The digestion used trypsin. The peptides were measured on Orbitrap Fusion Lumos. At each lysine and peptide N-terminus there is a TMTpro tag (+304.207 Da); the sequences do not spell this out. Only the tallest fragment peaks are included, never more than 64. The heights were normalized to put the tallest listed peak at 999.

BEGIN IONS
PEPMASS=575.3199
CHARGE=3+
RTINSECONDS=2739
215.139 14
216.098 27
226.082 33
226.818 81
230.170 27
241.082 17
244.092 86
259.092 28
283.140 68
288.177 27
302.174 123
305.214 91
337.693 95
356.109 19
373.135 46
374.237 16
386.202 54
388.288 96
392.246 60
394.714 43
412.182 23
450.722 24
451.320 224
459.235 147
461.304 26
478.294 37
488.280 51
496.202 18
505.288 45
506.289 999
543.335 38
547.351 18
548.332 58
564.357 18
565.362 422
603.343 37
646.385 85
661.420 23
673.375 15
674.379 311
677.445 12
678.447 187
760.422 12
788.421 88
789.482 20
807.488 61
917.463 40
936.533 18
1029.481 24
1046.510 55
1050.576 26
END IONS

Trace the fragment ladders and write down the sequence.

The precursor ion (m/z 575.3199, charge 3+) has a neutral mass of 1722.938 Da.

The y ladder begins at 19.018 (water plus a proton) and is read from the C-terminus:
y1 451.320: +432.302 = K(+304.21)
y2 565.362: +114.042 = N
y3 678.447: +113.085 = L/I
y4 807.488: +129.041 = E
y5 936.533: +129.045 = E
y6 1050.576: +114.043 = N
MH+ - last y ion: 673.37 = residues not identified by this step

Beginning at a proton (1.007), read the b ions from the N-terminus:
b1 392.246: +391.239 = S with the terminal +304.21
b2 506.289: +114.043 = N
b3 603.343: +97.054 = P
b4 674.379: +71.036 = A
b5 788.421: +114.042 = N
b6 917.463: +129.042 = E
b7 1046.510: +129.047 = E
The gap from the last b ion to the whole peptide (MH+, less water) is 659.42, which corresponds to residues not identified by this step

The peptide SNPANEELNK is the match, with a theoretical mass of 1722.940 Da. The steps do not tell L from I, so the letters chosen there are not shown by the ladders.

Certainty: 99%
Ion assignments: 506.289 = b2+, 565.362 = y2+, 674.379 = b4+, 451.320 = y1+, 678.447 = y3+, 305.214 = whole tag, 788.421 = b5+, 244.092 = internal-NE, 646.385 = a4+, 283.140 = internal-NPA, 807.488 = y4+, 392.246 = b1+, 548.332 = y2-NH3+, 1046.510 = b7+, 488.280 = b2-H2O+, 373.135 = internal-NEE, 917.463 = b6+, 603.343 = b3+, 478.294 = a2+, 226.082 = internal-NE-H2O, 259.092 = internal-EE, 216.098 = internal-NE-CO, 1050.576 = y6+, 1029.481 = b7-NH3+, 661.420 = y3-NH3+, 412.182 = internal-PANE, 789.482 = y4-H2O+, 936.533 = y5+, 547.351 = y2-H2O+, 241.082 = internal-EE-H2O, 760.422 = a5+